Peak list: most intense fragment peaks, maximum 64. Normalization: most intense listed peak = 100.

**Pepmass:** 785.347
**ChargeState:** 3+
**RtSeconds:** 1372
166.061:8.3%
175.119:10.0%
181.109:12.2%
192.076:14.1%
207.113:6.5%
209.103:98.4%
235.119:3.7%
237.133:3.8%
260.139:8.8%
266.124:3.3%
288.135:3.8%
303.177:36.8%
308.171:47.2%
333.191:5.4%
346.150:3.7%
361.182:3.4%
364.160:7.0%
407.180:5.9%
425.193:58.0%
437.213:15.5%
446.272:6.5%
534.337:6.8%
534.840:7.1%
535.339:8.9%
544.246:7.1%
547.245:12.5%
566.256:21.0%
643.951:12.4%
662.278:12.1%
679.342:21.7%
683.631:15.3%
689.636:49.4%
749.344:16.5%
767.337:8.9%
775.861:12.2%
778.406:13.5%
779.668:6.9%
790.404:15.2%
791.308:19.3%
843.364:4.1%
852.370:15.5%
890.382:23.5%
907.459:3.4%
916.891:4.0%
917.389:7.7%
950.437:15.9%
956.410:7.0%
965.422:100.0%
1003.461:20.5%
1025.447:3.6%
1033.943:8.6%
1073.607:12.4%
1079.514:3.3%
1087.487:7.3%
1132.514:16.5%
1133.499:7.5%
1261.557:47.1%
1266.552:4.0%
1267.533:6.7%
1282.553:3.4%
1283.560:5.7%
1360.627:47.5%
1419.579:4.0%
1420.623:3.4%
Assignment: TWHPEHFTC[+57.0215]AHC[+57.0215]SQELGTR (99%)
Mods: carbamidomethylation on C9 and carbamidomethylation on C12
Formula: C100H144N32O31S2
Theoretical neutral mass: 2353.0117 Da
Intensity explained: 38%
From protein: LIM zinc-binding domain-containing protein (PSYICH_LOCUS10856, A0A9P0GD05)
Position in protein: 40-58
Protein's organism: Psylliodes chrysocephalus
Observed mass: 2353.019 Da
Fragment matches:
175.12  y1
333.19  y3
446.27  y4
790.40  y7
950.44  y8
1087.49  y9
544.25  y9++
852.37  y14++
916.89  y15++
965.42  y16++
643.95  y16+++
1033.94  y17++
689.64  y17+++
288.14  b2
425.19  b3
1267.53  b10
843.36  y14-H2O++
956.41  y16-H2O++
1025.45  y17-NH3++
407.18  b3-H2O
260.14  a2
779.67  prec-NH3+++
346.15  HPE-H2O internal
364.16  HPE internal
917.39  y15++ isotope
Likely interfering peptide: AHVEELVEDEDQR [z=2] - b2 209.10, y2 303.18, b3 308.17, b4 437.21, y4 547.25, b5 566.26, y5 662.28, b6 679.34, b7 778.41, y7 890.38, y9 1132.51, y10 1261.56, b11 1266.55, y11 1360.63

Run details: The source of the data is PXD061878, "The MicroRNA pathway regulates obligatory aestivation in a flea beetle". The sample under study is from Psylliodes chrysocephalus. The sample: material: whole body, adult females (pool of 4). Proteins were proteolysed with trypsin. Data were collected with HCD fragmentation on Q Exactive.